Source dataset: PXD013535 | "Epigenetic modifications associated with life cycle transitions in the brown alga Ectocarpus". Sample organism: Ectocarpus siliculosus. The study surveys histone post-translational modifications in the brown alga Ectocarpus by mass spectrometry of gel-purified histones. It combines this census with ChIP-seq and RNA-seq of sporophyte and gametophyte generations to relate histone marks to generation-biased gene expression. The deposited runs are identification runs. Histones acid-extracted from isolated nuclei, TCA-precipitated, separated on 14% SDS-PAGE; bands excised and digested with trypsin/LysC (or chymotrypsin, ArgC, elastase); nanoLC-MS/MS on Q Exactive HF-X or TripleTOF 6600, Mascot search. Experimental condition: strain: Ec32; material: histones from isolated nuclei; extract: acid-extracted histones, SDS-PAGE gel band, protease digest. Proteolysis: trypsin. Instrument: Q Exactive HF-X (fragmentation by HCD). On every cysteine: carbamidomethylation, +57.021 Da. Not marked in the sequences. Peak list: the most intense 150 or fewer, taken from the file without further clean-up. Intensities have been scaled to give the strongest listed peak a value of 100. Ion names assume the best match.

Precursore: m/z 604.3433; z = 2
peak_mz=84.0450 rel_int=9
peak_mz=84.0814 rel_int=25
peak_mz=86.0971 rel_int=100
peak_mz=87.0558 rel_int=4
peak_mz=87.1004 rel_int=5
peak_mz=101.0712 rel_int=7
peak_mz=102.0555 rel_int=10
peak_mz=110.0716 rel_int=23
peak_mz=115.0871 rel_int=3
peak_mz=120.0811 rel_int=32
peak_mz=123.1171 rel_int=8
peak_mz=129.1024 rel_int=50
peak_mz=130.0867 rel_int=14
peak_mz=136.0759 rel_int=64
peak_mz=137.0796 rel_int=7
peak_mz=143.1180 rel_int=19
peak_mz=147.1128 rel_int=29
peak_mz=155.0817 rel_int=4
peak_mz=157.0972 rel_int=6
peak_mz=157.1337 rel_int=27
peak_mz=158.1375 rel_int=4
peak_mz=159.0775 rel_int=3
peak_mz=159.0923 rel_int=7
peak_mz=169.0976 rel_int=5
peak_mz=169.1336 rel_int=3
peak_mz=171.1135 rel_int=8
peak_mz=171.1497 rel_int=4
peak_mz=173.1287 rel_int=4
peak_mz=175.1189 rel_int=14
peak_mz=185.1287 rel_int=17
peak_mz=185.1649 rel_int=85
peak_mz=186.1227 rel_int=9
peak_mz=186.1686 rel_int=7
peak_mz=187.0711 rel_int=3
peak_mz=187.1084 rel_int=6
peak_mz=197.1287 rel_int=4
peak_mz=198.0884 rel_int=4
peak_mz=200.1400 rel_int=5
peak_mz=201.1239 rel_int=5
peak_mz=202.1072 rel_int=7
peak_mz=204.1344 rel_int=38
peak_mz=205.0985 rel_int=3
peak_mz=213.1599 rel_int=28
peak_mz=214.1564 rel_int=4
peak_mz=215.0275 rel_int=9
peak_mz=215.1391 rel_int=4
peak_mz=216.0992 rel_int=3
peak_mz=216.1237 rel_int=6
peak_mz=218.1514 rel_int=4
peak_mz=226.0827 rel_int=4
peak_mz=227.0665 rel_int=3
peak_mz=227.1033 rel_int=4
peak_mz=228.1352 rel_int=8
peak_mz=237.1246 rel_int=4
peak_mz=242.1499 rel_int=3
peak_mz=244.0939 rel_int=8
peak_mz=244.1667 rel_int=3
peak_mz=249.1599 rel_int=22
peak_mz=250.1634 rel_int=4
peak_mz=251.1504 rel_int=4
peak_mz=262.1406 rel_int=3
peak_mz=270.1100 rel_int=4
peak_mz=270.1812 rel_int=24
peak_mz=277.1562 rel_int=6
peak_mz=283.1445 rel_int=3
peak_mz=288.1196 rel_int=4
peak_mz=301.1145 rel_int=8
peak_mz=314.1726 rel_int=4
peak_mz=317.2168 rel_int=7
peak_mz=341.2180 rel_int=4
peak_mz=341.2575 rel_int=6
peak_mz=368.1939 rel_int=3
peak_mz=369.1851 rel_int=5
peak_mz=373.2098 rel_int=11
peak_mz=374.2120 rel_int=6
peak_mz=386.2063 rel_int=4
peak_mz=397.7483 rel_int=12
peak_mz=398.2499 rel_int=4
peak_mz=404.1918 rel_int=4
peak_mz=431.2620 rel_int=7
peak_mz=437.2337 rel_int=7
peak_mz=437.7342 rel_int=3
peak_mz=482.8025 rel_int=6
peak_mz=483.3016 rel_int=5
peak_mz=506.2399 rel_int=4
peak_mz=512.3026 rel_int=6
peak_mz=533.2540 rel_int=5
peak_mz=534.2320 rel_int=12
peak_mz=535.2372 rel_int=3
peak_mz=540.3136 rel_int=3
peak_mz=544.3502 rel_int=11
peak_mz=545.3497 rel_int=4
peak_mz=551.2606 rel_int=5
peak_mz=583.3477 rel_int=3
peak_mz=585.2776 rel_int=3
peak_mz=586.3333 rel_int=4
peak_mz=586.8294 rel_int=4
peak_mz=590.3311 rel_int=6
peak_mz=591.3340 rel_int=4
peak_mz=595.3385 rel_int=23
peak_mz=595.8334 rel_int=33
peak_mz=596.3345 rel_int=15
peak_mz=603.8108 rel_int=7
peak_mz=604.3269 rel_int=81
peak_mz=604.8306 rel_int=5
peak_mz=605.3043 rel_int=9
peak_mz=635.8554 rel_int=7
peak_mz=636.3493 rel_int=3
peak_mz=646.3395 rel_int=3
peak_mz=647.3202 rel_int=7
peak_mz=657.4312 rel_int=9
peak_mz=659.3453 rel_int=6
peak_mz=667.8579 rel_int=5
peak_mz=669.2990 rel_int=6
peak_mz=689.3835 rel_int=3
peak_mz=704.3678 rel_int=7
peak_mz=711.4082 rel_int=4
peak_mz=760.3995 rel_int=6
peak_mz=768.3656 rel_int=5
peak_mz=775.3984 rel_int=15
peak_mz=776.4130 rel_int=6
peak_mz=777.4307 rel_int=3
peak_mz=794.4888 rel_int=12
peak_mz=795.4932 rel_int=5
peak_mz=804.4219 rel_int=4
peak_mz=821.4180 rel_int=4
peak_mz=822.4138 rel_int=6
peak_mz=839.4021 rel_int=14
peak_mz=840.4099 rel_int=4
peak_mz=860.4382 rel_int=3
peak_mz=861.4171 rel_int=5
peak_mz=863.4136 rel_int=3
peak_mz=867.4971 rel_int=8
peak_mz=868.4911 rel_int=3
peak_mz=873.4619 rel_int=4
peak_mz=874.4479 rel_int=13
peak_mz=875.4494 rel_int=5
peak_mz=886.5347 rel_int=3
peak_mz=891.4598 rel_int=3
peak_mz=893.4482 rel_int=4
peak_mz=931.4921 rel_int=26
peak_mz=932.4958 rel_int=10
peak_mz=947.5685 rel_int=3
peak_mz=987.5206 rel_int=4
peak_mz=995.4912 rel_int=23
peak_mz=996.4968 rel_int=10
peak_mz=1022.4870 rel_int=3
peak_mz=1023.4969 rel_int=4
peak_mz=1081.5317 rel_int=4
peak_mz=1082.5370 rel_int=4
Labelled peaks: 147.11 [y1 +K], 204.13 [y2 +G], 317.22 [y3 +I], 431.26 [y4 +N], 544.35 [y5 +L], 657.43 [y6 +I], 794.49 [y7 +H], 397.75 [y7²⁺], 482.80 [y9²⁺ +GI], 540.31 [y10²⁺ +D], 244.09 [b2 +QD], 301.11 [b3 +G], 551.26 [b5 +IH], 777.43 [b7 +IL], 129.10 [y1-H2O], 130.09 [y1-NH3], 186.12 [y2-H2O], 187.11 [y2-NH3], 947.57 [y9-NH3], 226.08 [b2-H2O], 227.07 [b2-NH3], 534.23 [b5-NH3], 647.32 [b6-NH3], 760.40 [b7-NH3], 873.46 [b8-H2O], 874.45 [b8-NH3], 437.23 [b8-H2O²⁺], 987.52 [b9-NH3], 101.07 [a1], 216.10 [a2], 595.34 [prec-H2O²⁺], 595.83 [prec-NH3²⁺], 341.22 [int. ILN], 84.05 [Imm-Q-NH3], 84.08 [Imm-K-NH3], 86.10 [Imm-L/I], 87.06 [Imm-N], 110.07 [Imm-H], 87.10 [Imm-L/I 13C], 398.25 [y7²⁺ 13C], 437.73 [b8-H2O²⁺ 13C], 483.30 [y9²⁺ 13C], 535.24 [b5-NH3 13C], 545.35 [y5 13C], 596.33 [prec-NH3²⁺ 13C], 795.49 [y7 13C], 875.45 [b8-NH3 13C]
Best match: QDGIHILNIGK
P(correct): 99%
PTMs: none | Chemical formula: C53H90N16O16 | Precursor mass error: -0.0 ppm | Intensity explained: 39% | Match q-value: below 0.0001 | Source protein: Small ribosomal subunit protein uS2 (Esi_0110_0002, D7FHP2) | Neutral mass: 1206.672 Da
Another precursor seems to contribute: VIGVAVM[Oxidation]M[Oxidation]LDK (2+), giving 213.16 [b2], 262.14 [y2], 270.18 [b3], 669.30 [y5], 768.37 [y6], 839.40 [y7], 995.49 [y9]